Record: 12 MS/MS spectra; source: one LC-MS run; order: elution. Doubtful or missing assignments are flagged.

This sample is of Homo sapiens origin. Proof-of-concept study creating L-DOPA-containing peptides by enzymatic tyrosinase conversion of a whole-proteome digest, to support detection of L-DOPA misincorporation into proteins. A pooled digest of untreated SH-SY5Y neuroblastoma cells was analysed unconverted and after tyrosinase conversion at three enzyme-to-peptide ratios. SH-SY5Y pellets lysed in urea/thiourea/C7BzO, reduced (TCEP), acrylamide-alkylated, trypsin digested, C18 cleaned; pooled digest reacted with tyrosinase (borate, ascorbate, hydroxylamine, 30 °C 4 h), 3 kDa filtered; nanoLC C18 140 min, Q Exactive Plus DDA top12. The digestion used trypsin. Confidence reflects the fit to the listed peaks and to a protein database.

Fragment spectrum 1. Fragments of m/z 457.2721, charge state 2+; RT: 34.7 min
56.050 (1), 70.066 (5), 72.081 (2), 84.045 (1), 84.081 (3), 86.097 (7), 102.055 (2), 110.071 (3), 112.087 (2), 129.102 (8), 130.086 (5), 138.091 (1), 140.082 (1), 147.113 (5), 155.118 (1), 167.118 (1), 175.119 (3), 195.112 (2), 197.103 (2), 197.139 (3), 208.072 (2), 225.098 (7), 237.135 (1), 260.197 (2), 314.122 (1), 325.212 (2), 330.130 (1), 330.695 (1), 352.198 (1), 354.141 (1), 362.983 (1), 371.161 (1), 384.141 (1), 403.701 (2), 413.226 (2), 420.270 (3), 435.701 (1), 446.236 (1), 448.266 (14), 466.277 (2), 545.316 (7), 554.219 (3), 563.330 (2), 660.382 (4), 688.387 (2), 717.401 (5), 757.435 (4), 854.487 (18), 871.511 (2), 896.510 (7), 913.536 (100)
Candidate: PPRPPPPR
Certainty: 70%
Alternative assignments: something else [30%]
Explained peaks: 175.119 [y(1)], 466.277 [y(4)], 563.330 [y(5)], 195.112 [b(2)], 448.266 [b(4)], 545.316 [b(5)], 352.198 [y(3)-NH3], 167.118 [a(2)], 420.270 [a(4)], 913.536 [parent], 70.066 [immonium P], 112.087 [immonium R-NH3]

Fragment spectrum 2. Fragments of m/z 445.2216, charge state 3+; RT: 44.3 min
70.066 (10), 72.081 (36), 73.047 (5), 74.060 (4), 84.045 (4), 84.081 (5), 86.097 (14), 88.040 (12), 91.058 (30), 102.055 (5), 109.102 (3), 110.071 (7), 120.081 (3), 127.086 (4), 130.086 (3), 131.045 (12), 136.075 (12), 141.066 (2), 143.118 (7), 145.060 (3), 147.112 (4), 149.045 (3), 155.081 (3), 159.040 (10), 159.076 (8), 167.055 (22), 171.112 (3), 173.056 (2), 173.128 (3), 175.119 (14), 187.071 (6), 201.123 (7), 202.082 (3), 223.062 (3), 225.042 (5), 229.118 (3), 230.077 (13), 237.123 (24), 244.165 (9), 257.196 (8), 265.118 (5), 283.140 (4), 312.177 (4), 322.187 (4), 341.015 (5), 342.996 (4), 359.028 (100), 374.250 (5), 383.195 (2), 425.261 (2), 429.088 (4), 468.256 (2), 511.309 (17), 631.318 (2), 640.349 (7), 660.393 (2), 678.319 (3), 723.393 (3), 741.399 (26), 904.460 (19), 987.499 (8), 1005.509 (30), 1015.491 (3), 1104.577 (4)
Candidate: (+43.01)-DAVTYTEHAKR
Certainty: 85%
Alternative assignments: something else [15%]
Residues the ladder does not order: A9-K10
Explained peaks: 175.119 [y(1)], 374.250 [y(3)], 511.309 [y(4)], 640.349 [y(5)], 741.399 [y(6)], 904.460 [y(7)], 1005.509 [y(8)], 1104.577 [y(9)], 159.040 [b(1)], 230.077 [b(2)], 723.393 [y(6)-H2O], 987.499 [y(8)-H2O], 131.045 [a(1)], 202.082 [a(2)], 72.081 [immonium V], 74.060 [immonium T], 84.045 [immonium E-H2O], 84.081 [immonium K-NH3], 88.040 [immonium D], 102.055 [immonium E], 110.071 [immonium H], 136.075 [immonium Y]

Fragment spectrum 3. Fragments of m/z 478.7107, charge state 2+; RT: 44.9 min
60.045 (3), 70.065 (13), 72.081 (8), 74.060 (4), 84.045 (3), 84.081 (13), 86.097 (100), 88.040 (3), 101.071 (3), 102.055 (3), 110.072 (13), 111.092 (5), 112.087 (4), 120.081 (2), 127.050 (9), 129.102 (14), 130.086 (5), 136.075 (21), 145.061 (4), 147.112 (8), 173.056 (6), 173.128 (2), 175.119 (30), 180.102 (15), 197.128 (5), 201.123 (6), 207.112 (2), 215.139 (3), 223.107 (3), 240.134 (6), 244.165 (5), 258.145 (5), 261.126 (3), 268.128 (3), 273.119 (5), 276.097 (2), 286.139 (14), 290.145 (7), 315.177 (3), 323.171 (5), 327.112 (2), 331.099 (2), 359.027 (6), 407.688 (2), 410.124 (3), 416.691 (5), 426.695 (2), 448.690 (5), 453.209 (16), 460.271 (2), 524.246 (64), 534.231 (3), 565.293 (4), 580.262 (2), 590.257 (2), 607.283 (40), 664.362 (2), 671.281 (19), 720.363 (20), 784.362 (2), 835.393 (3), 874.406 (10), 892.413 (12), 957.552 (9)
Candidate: GDLM(+15.99)AYDR
Certainty: 99%
Termini: one end was not made by the enzyme; Residues the ladder does not order: G1-D2
Explained peaks: 175.119 [y(1)], 290.145 [y(2)], 453.209 [y(3)], 524.246 [y(4)], 671.281 [y(5)], 784.362 [y(6)], 173.056 [b(2)], 286.139 [b(3)], 273.119 [y(2)-NH3], 607.283 [y(5)-CH4SO], 720.363 [y(6)-CH4SO], 835.393 [y(7)-CH4SO], 268.128 [b(3)-H2O], 145.061 [a(2)], 258.145 [a(3)], 261.126 [int LM(+15.99)], 86.097 [immonium L/I], 88.040 [immonium D], 112.087 [immonium R-NH3], 136.075 [immonium Y]

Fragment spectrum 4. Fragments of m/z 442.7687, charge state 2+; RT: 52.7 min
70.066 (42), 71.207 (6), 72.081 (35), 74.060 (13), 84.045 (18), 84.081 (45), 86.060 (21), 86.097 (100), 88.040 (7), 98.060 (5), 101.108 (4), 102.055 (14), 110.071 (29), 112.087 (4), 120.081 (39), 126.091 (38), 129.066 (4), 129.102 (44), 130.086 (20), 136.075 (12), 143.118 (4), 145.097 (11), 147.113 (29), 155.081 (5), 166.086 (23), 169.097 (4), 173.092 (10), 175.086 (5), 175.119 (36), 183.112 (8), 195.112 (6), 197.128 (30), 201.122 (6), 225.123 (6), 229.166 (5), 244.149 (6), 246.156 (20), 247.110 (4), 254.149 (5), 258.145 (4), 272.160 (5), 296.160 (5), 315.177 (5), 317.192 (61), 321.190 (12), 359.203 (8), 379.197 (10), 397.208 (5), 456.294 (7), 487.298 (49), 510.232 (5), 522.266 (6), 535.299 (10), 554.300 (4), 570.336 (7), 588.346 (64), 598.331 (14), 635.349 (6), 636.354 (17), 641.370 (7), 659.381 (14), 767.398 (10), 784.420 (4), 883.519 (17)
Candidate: no peptide assigned

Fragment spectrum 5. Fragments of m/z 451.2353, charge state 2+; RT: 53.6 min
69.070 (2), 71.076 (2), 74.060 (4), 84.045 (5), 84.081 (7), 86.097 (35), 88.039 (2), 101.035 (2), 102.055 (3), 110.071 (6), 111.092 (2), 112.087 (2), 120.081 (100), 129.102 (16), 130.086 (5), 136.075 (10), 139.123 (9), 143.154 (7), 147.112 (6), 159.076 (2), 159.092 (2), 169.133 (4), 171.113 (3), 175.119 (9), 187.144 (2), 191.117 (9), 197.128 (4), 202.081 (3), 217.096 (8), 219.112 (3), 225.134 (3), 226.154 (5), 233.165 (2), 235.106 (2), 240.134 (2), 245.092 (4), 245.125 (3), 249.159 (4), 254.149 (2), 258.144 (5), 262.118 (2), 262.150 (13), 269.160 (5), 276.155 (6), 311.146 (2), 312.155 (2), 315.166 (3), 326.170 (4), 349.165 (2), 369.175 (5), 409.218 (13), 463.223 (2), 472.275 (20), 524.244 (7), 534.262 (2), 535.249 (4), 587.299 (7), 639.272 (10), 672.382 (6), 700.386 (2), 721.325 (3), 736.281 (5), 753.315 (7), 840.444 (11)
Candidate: (+43.01)-GTLDPVEK
Certainty: 85%
Alternative assignments: something else [15%]
Residues the ladder does not order: P5-V6
Explained peaks: 147.112 [y(1)], 276.155 [y(2)], 472.275 [y(4)], 587.299 [y(5)], 700.386 [y(6)], 101.035 [b(1)], 202.081 [b(2)], 315.166 [b(3)], 129.102 [y(1)-H2O], 130.086 [y(1)-NH3], 258.144 [y(2)-H2O], 312.155 [int DPV], 326.170 [int LDP], 74.060 [immonium T], 84.045 [immonium E-H2O], 84.081 [immonium K-NH3], 86.097 [immonium L/I], 88.039 [immonium D], 102.055 [immonium E]

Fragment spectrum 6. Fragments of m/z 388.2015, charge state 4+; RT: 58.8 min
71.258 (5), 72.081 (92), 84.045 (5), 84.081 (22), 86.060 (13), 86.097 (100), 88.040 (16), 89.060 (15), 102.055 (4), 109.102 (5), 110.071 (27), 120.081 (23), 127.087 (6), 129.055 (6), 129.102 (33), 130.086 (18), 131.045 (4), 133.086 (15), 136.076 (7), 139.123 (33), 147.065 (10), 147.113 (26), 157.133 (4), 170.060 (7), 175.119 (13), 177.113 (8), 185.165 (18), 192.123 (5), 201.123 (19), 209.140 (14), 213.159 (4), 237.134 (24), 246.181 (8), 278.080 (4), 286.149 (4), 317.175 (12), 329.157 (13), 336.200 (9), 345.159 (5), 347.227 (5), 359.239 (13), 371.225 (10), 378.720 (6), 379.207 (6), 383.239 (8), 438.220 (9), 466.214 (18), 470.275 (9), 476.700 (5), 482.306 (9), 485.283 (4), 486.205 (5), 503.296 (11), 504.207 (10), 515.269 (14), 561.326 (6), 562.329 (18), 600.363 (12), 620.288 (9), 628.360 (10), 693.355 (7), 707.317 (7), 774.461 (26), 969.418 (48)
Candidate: (+43.01)-ERHPGSFDVVHVK
Certainty: 85%
Alternative assignments: something else [15%]
Residues the ladder does not order: E1-R2, P4-G5, F7-D8
Explained peaks: 147.113 [y(1)], 246.181 [y(2)], 383.239 [y(3)], 192.123 [y(3)^2], 482.306 [y(4)], 329.157 [b(2)], 466.214 [b(3)], 620.288 [b(5)], 707.317 [b(6)], 969.418 [b(8)], 129.102 [y(1)-H2O], 130.086 [y(1)-NH3], 345.159 [b(6)-H2O^2], 476.700 [b(8)-NH3^2], 438.220 [a(3)], 336.200 [int VVH], 504.207 [int PGSFD], 72.081 [immonium V], 84.045 [immonium E-H2O], 84.081 [immonium K-NH3], 88.040 [immonium D], 102.055 [immonium E], 110.071 [immonium H], 120.081 [immonium F]

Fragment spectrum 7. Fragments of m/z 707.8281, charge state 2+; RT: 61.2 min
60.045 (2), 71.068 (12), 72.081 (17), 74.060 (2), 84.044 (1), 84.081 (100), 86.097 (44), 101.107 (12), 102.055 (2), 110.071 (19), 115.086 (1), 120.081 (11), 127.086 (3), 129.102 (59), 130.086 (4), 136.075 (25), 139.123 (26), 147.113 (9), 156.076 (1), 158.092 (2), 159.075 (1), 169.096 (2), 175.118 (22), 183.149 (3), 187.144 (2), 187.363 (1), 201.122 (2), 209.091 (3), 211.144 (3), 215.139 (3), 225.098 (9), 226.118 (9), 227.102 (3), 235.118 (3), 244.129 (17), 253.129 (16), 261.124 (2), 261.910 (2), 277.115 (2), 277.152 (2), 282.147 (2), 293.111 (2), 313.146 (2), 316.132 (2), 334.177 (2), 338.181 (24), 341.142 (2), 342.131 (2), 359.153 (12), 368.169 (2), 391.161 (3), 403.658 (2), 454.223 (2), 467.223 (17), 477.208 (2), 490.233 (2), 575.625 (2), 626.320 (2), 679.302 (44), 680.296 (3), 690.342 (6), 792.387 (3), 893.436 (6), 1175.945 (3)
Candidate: KDDYTIPDEYR
Certainty: 99%
Termini: one end was not made by the enzyme; Residues the ladder does not order: K1-D2, P7-D8
Explained peaks: 175.118 [y(1)], 338.181 [y(2)], 467.223 [y(3)], 679.302 [y(5)], 792.387 [y(6)], 893.436 [y(7)], 244.129 [b(2)], 359.153 [b(3)], 158.092 [y(1)-NH3], 226.118 [b(2)-H2O], 227.102 [b(2)-NH3], 341.142 [b(3)-H2O], 342.131 [b(3)-NH3], 101.107 [a(1)], 183.149 [int IP-CO], 187.144 [int TI-CO], 211.144 [int IP], 215.139 [int TI], 293.111 [int EY], 74.060 [immonium T], 84.044 [immonium E-H2O], 84.081 [immonium K-NH3], 86.097 [immonium L/I], 102.055 [immonium E], 136.075 [immonium Y]

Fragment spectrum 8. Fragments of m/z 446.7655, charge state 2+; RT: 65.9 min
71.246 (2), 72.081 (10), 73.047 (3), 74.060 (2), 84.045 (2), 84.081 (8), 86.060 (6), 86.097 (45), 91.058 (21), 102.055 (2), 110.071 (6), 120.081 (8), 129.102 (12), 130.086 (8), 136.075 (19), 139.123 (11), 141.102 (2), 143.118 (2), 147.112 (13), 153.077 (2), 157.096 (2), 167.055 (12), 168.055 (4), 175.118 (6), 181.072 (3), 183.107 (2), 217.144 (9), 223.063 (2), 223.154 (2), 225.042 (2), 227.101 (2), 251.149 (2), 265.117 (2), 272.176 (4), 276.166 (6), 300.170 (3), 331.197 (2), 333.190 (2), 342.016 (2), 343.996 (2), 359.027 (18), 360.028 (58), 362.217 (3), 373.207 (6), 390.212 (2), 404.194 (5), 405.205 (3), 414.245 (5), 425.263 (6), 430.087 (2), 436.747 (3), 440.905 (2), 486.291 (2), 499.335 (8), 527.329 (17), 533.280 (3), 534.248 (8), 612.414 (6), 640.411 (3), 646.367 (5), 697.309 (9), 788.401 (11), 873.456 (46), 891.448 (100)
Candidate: (+43.01)-HLILPEK
Certainty: 40%
Alternative assignments: something else [60%]
Explained peaks: 147.112 [y(1)], 373.207 [y(3)], 486.291 [y(4)], 181.072 [b(1)], 129.102 [y(1)-H2O], 130.086 [y(1)-NH3], 153.077 [a(1)], 84.045 [immonium E-H2O], 84.081 [immonium K-NH3], 86.097 [immonium L/I], 102.055 [immonium E], 110.071 [immonium H]

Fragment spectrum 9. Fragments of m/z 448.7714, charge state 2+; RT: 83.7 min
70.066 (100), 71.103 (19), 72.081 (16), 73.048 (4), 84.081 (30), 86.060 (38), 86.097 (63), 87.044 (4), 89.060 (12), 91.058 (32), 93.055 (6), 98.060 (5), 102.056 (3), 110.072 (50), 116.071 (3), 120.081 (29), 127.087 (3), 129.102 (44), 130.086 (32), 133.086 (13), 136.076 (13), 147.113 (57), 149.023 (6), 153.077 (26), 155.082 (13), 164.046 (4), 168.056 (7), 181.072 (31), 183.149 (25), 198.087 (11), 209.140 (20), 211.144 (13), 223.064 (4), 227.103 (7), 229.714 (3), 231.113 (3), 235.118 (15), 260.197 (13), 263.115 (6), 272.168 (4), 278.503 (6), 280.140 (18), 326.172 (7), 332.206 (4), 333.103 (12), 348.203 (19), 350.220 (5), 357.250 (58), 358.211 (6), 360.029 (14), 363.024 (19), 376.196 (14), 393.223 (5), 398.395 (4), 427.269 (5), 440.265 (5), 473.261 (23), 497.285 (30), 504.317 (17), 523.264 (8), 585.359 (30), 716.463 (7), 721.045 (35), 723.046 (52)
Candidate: (+43.01)-HVLFPLK
Certainty: 90%
Residues the ladder does not order: none
Explained peaks: 147.113 [y(1)], 260.197 [y(2)], 357.250 [y(3)], 504.317 [y(4)], 716.463 [y(6)], 181.072 [b(1)], 280.140 [b(2)], 393.223 [b(3)], 129.102 [y(1)-H2O], 130.086 [y(1)-NH3], 153.077 [a(1)], 183.149 [int PL-CO], 211.144 [int PL], 358.211 [int LFP], 70.066 [immonium P], 72.081 [immonium V], 84.081 [immonium K-NH3], 86.097 [immonium L/I], 110.072 [immonium H], 120.081 [immonium F]

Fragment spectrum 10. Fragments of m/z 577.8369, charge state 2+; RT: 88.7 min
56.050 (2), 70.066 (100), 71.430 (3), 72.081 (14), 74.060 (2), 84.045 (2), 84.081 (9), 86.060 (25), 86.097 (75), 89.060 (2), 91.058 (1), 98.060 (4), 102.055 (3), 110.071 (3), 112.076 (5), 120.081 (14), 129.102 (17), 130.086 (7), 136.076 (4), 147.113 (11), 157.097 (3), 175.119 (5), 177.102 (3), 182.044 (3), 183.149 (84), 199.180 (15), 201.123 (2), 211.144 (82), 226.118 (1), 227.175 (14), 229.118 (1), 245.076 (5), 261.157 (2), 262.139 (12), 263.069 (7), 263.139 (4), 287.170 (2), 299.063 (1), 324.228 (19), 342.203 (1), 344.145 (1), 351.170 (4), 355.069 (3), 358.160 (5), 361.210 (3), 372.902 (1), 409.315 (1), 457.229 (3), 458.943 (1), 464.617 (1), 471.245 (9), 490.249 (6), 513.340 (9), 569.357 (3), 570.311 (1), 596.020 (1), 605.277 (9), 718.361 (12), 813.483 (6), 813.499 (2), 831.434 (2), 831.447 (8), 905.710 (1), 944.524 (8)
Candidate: PLILIDEVDK
Certainty: 99%
Termini: one end was not made by the enzyme; Residues the ladder does not order: P1-L2
Explained peaks: 147.113 [y(1)], 262.139 [y(2)], 361.210 [y(3)], 490.249 [y(4)], 605.277 [y(5)], 718.361 [y(6)], 831.447 [y(7)], 944.524 [y(8)], 211.144 [b(2)], 324.228 [b(3)], 129.102 [y(1)-H2O], 130.086 [y(1)-NH3], 351.170 [y(6)-NH3^2], 183.149 [a(2)], 199.180 [int LI-CO], 201.123 [int ID-CO], 227.175 [int LI], 229.118 [int ID], 245.076 [int DE], 342.203 [int LID], 344.145 [int DEV], 358.160 [int IDE], 457.229 [int IDEV], 471.245 [int LIDE], 70.066 [immonium P], 72.081 [immonium V], 84.045 [immonium E-H2O], 84.081 [immonium K-NH3], 86.097 [immonium L/I], 102.055 [immonium E]

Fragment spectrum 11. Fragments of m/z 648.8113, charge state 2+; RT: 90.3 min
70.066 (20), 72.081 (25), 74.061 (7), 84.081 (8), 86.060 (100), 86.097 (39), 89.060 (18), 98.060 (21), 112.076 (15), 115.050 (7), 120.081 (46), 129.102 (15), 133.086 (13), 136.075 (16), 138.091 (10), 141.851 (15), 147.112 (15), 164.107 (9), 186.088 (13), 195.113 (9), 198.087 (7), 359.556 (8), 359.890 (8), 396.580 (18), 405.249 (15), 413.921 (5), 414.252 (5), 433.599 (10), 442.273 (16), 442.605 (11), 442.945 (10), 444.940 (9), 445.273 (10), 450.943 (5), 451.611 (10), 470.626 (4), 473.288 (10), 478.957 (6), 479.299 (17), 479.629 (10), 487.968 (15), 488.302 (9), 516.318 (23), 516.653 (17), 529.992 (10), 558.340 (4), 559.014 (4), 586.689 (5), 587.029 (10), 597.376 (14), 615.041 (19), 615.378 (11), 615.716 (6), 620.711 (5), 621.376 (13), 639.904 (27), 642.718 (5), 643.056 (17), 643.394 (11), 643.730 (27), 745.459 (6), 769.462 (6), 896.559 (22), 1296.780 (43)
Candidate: no peptide assigned

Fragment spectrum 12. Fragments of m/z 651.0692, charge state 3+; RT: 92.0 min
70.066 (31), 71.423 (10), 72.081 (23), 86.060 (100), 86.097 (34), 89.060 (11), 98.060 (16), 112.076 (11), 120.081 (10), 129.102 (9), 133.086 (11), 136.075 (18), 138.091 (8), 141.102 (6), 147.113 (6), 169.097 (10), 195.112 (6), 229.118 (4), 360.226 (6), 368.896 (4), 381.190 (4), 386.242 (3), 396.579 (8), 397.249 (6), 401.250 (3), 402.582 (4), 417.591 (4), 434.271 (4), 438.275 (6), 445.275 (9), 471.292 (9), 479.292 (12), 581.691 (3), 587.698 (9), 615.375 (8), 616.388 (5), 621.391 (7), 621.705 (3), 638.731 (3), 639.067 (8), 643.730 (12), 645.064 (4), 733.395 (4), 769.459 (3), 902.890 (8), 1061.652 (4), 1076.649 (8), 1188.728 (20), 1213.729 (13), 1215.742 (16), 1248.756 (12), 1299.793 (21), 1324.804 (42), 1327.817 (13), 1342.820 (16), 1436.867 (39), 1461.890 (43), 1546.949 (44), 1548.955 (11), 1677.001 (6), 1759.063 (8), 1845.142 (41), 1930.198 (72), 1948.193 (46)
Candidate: no reliable match